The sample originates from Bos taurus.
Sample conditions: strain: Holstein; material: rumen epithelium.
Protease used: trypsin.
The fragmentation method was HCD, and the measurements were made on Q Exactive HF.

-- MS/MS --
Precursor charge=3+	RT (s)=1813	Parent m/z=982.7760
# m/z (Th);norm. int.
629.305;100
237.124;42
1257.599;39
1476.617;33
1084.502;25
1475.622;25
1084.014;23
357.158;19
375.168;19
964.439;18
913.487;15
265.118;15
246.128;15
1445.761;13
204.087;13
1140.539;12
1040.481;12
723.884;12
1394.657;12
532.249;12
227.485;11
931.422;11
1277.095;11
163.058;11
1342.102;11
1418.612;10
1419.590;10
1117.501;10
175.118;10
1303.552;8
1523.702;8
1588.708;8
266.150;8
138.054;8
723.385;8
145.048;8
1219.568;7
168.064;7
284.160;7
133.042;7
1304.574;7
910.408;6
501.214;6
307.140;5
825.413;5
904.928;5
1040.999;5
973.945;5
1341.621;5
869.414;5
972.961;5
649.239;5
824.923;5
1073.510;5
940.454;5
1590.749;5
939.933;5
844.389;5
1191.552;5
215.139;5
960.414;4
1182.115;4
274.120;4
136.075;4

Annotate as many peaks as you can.
175.118 → y1
913.487 → y8
1073.510 → y9
1257.599 → y11
629.305 → y11 2+
1394.657 → y12
1523.702 → y13
939.933 → y17 2+
1040.481 → y19 2+
1084.014 → y20 2+
1140.539 → y21 2+
1219.568 → y23 2+
1277.095 → y24 2+
1341.621 → y25 2+
265.118 → b2
931.422 → y17-NH3 2+
649.239 → b6-H2O
237.124 → a2
215.139 → int TI
133.042 → imm. C(cam)
136.075 → imm. Y

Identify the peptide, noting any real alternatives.
TYEDGTISSNAANVEHPSC(cam)PPNPAYVR (prob. 99%)

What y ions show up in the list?
y1, y8, y9, y11, y12, y13, y17, y19, y20, y21, y23, y24 and y25.

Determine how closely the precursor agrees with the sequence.
The m/z calculates to 982.7823, so the error is -6.4 ppm.

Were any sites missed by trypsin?
No site was missed.

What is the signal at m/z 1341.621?
Ion: y25 2+. m/z: 1341.621. Corresponds to the last 25 residues (EDGTISSNAANVEHPSCPPNPAYVR), charge 2+.